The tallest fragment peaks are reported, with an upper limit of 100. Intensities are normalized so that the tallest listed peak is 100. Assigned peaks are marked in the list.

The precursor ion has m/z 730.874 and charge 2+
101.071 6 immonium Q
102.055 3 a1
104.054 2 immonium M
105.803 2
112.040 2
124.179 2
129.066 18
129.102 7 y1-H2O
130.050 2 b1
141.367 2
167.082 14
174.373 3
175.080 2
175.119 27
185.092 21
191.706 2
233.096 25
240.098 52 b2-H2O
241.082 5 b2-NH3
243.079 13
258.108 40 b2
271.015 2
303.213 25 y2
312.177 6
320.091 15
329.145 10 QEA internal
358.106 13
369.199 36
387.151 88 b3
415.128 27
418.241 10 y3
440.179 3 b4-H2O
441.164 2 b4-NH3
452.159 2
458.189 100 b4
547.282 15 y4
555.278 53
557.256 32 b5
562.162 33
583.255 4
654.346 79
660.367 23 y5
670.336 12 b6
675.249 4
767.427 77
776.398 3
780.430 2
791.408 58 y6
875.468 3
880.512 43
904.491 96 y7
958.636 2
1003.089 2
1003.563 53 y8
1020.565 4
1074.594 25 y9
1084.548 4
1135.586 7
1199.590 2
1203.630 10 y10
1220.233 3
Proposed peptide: [+42.0106]-SQEAVIMIEDRK - high
Chemical formula: C61H105N17O22S
Calculated mass: 1459.7341 Da
Share of listed intensity explained: 55%
Protein match: 30S ribosomal protein S24e (rps24e, A0A060HRP0)
Protein positions: 2-13
Taxon: Nitrososphaera viennensis
Observed mass: 1459.733 Da
Order not shown by the fragments: R11-K12

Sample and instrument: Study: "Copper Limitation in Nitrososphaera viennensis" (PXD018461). Source species: Nitrososphaera viennensis EN76. Sample conditions: strain: EN76; material: cells; treatment: copper limitation (TETA chelator); time: 13 days; extract: TRIzol protein extract. Proteins were proteolysed with trypsin. Analysis was carried out on Q Exactive Plus. The peak lists were processed by MaxQuant, which moves fragments of known charge to their 1+ m/z.